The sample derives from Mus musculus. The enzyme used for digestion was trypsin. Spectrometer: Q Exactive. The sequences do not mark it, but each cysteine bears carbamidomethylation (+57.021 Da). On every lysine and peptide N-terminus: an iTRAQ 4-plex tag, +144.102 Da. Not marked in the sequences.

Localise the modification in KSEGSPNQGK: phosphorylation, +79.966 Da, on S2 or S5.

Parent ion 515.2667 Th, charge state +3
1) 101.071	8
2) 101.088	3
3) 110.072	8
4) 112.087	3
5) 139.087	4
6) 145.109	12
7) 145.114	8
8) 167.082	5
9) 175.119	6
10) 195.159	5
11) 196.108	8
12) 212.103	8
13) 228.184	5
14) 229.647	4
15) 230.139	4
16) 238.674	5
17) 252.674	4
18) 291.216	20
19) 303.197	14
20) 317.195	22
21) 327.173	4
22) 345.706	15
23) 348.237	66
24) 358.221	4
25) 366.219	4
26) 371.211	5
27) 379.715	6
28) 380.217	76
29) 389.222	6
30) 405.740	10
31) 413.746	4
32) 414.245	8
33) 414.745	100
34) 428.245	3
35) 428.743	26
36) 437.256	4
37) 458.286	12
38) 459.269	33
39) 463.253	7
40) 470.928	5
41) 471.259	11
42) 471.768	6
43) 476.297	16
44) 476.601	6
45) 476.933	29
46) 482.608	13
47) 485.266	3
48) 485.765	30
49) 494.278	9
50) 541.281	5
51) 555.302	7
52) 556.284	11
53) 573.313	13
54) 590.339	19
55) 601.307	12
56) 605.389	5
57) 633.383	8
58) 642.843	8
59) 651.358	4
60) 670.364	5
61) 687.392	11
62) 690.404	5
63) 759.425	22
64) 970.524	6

S5 bears the modification, and the peptide is KSEGS(ph)PNQGK. Placement on S5 fits b3²⁺ at 317.195, b4²⁺ at 345.706 and b3 at 633.383; placement on S2 does not.

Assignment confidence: 99%
Interpreted peaks: y1 at 291.216; y2 at 348.237; y3 at 476.297; y4 at 590.339; y5 at 687.392; b2²⁺ at 252.674; b3 at 633.383; b3²⁺ at 317.195; b4 at 690.404; b4²⁺ at 345.706; y3-H2O at 458.286; y3-NH3 at 459.269; y3-NH3²⁺ at 230.139; y4-NH3 at 573.313; y5-NH3 at 670.364; b5-H3PO4 at 759.425; b5-H3PO4²⁺ at 380.217; b6-H3PO4²⁺ at 428.743; b7-H3PO4 at 970.524; b7-H3PO4²⁺ at 485.765; a3 at 605.389; precursor-H3PO4³⁺ at 482.608; int PN at 212.103; imm(Q) at 101.071; cleaved tag at 145.109